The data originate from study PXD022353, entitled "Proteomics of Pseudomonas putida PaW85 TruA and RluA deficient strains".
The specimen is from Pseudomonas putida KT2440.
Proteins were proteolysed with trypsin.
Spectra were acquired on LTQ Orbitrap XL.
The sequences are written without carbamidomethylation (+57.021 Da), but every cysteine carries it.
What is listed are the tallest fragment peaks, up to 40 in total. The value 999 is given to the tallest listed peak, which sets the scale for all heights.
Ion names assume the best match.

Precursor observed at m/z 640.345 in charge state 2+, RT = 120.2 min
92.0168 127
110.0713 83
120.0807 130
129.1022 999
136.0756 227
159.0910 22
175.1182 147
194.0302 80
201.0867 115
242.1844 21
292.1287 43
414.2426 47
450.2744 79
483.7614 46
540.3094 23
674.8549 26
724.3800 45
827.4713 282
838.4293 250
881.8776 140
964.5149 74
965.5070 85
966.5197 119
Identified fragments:
- 136.0756: imm Y
- 175.1182: y1
- 201.0867: b2
- 483.7614: y8(2+)
- 540.3094: y9(2+)
- 724.3800: y6
- 838.4293: y7
- 966.5197: y8
Rank 1: AEIKNAMAYLR
Match confidence: high
Chemical formula: C56H94N16O16S | Calculated mass: 1278.6754 Da | Matched intensity: 30% | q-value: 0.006 | Protein's organism: Pseudomonas putida | Precursor neutral mass: 1278.675 Da | Residues whose order the peaks leave open: A1-E2, A6-L10